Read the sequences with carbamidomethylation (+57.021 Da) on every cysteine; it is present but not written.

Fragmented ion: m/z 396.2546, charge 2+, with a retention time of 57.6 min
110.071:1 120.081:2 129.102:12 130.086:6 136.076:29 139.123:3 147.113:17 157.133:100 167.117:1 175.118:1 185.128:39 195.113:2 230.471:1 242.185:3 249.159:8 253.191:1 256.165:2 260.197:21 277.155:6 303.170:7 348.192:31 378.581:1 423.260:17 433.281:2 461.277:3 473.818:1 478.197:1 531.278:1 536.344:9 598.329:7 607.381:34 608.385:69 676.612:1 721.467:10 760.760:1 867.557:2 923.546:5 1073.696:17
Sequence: ALALYLK
Conf.: 99%
Close rivals: none
PTMs: none
Formula: C39H66N8O9
Calculated monoisotopic mass: 790.4953 Da
Precursor mass error: -0.8 ppm
Intensity explained: 71%
Bonds covered: 5 of 6
Observed mass: 790.495 Da
Stretches of unproven order: A1-L2
Fragment annotation: a2 157.133 | b2 185.128 | y5 607.381 | int(ALY) 348.192 | imm(Y) 136.076 | y2 260.197 | y1 147.113 | y3 423.260 | y1-H2O 129.102 | y4 536.344 | int(LY-CO) 249.159 | int(LY) 277.155 | y1-NH3 130.086 | int(LALY) 461.277 | y2-H2O 242.185 | b3 256.165 | b2-H2O 167.117

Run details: The sample analysed here came from Drosophila melanogaster. Proteomic analysis of sperm isolated from seminal vesicles of Drosophila melanogaster males to expand the sperm proteome. Sperm came from 7-day-old virgin and mated males, about 300 males pooled per replicate, with two biological replicates per condition planned. Recorded for this sample: strain: w1118; material: sperm from seminal vesicles; time: 7 days old; medium: cornmeal medium. The proteins had been digested by trypsin. Spectrometer: Q Exactive.